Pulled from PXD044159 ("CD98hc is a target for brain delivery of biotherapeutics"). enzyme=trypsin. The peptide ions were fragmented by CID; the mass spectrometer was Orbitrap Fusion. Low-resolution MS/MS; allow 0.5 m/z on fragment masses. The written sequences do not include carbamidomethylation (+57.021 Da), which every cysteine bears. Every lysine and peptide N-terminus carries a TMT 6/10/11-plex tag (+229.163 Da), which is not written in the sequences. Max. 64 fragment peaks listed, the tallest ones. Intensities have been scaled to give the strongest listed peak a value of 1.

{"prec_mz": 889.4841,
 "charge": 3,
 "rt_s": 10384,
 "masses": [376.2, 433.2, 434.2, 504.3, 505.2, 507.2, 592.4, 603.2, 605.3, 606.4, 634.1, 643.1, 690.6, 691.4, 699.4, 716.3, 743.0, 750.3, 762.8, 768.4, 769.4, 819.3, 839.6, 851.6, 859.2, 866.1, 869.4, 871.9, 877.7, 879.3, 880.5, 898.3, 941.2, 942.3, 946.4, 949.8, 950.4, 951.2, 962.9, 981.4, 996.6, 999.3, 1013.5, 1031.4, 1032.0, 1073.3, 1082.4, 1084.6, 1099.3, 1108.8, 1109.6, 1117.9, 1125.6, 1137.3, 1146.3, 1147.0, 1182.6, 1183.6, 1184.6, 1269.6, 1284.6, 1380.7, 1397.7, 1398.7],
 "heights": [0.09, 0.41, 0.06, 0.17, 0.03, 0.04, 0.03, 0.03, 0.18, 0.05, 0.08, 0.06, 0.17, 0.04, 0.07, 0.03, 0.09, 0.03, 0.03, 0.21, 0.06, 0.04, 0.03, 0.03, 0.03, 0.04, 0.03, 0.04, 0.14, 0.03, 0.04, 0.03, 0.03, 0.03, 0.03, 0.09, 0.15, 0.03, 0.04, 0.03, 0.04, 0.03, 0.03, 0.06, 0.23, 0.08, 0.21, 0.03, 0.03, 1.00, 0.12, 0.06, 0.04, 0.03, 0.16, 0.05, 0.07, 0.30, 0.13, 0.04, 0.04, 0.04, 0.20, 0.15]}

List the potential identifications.
1) IQAEQVDAVTLSGEDIYTAGK (99%)

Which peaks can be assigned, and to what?
y1 (376.2) | y2 (433.2) | y3 (504.3) | y4 (605.3) | y5 (768.4) | y7 (996.6) | y8 (1125.6) | y9 (1182.6) | y10 (1269.6) | b7 (1013.5) | b8 (1084.6) | b9 (1183.6) | b10 (1284.6) | b11 (1397.7) | b11^2+ (699.4) | b12^2+ (743.0) | b16^2+ (950.4) | b17^2+ (1032.0) | b18^2+ (1082.4) | b20^2+ (1146.3) | y5-H2O (750.3) | b6-H2O (880.5) | b10-H2O^2+ (634.1) | b11-NH3 (1380.7) | b11-H2O^2+ (690.6) | b19-H2O^2+ (1108.8) | y2 M+1 (434.2) | y3 M+1 (505.2) | y4 M+1 (606.4) | y5 M+1 (769.4) | b9 M+1 (1184.6) | b11 M+1 (1398.7)